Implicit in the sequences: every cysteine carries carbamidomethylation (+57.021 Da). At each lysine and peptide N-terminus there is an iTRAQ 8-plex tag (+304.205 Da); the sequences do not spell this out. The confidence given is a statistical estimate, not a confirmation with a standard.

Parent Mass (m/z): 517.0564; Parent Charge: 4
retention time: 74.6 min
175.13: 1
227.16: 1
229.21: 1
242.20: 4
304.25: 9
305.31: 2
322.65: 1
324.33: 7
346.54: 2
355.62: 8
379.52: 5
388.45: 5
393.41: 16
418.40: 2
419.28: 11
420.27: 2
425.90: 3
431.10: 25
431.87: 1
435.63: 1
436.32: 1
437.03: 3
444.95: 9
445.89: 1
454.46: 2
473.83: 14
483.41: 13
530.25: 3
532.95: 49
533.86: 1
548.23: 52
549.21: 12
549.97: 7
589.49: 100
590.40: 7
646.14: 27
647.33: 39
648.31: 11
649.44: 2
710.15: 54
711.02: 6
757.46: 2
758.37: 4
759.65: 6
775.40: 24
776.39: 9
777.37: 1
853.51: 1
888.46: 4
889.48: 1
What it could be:
1. LKDVLLQVEDER (0.99)
Chemical formula: C77[13C]14H157N23[15N]2O28; Monoisotopic mass: 2064.2040 Da; Mass error: -3.6 ppm; Matched intensity: 80%; Neutral mass: 2064.196 Da; Order taken from the database: E11-R12
Fragment ions: 304.25 y(2), 324.33 y(5)++, 388.45 y(6)++, 418.40 b(1), 419.28 y(3), 420.27 y(3) isotope, 425.90 b(2)++, 444.95 y(7)++, 483.41 b(3)++, 530.25 y(4)-H2O, 532.95 b(4)++, 548.23 y(4), 549.21 y(4) isotope, 589.49 b(5)++, 646.14 b(6)++, 647.33 y(5), 648.31 y(5) isotope, 710.15 b(7)++, 757.46 y(6)-H2O, 758.37 y(6)-NH3, 759.65 b(8)++, 775.40 y(6), 776.39 y(6) isotope, 888.46 y(7), 889.48 y(7) isotope

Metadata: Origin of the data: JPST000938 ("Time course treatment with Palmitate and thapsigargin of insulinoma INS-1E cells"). This sample is of Rattus rattus origin. Sample details: material: INS-1E insulinoma cells; strain: INS-1E. Proteolysis: trypsin. Fragmentation by CID; spectra measured on LTQ Orbitrap Velos. Fragment m/z values are accurate only to about 0.5.